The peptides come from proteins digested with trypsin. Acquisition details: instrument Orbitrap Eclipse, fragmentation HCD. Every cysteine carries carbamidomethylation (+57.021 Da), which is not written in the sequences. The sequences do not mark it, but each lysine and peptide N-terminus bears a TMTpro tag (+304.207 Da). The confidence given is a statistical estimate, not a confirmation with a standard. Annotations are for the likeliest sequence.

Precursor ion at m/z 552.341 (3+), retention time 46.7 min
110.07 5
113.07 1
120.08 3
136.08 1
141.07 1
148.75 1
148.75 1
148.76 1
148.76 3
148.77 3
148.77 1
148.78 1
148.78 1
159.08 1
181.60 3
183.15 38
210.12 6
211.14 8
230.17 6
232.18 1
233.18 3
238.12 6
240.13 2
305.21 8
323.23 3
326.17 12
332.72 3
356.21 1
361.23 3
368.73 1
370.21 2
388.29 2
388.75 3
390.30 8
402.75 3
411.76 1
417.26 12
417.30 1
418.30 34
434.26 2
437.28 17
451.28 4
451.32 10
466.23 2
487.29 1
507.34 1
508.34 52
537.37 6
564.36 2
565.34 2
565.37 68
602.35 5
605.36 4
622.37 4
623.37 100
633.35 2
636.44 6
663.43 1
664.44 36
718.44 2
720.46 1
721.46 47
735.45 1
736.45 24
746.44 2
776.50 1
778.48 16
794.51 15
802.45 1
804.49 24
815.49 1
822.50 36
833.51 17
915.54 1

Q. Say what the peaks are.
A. 451.32: y_1 +K, 508.34: y_2 +G, 623.37: y_3 +D, 736.45: y_4 +I, 368.73: y_4 2+, 833.51: y_5 +P, 417.26: y_5 2+, 418.30: b_1 +L, 565.37: b_2 +F, 664.44: b_3 +V, 721.46: b_4 +G, 822.50: b_5 +T, 605.36: y_3-H2O, 718.44: y_4-H2O, 815.49: y_5-H2O, 487.29: y_7-H2O 2+, 804.49: b_5-H2O, 390.30: a_1, 537.37: a_2, 636.44: a_3, 794.51: a_5, 141.07: internal GT-H2O, 159.08: internal GT, 183.15: internal PI-CO, 211.14: internal PI, 326.17: internal PID, 120.08: imm(F), 305.21: intact tag

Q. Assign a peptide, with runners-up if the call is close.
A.
1) LFVGTPIDGK	0.99

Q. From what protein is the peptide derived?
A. Plexin-A1 (Plxna1, P70206), residues 183 to 192.

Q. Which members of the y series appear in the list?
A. y1, y2, y3, y4 and y5.

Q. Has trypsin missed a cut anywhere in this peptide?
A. No.